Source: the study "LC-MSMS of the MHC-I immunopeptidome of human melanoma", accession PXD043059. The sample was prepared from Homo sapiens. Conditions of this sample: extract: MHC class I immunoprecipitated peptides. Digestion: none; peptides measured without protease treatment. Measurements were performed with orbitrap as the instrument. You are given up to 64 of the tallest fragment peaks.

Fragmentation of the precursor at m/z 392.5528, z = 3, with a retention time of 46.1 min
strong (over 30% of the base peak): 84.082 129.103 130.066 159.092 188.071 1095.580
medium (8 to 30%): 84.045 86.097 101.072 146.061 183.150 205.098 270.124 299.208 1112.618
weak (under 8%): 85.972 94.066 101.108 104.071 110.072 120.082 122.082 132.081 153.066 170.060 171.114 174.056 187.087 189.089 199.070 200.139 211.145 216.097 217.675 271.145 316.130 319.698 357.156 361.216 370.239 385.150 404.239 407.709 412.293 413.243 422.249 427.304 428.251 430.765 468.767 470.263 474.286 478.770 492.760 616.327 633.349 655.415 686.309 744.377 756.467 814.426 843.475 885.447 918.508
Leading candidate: KVAKLDTSQW, probability 99%
Mods: none
Chemical formula: C53H86N14O16
Monoisotopic mass: 1174.6346 Da
Precursor mass error: +1.7 ppm
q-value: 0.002
Observed mass: 1174.637 Da
Residues the ladder does not order: K1-A3, L5-D6
Ions assigned: 84.045 Q-NH3 immonium | 84.082 K-NH3 immonium | 86.097 L/I immonium | 101.072 Q immonium | 101.108 a1 | 159.092 W immonium | 187.087 y1-H2O | 205.098 y1 | 211.145 b2-NH3 | 299.208 b3 | 316.130 y2-NH3 | 319.698 b6-NH3++ | 413.243 b8-H2O++ | 422.249 b8++ | 427.304 b4 | 655.415 b6 | 756.467 b7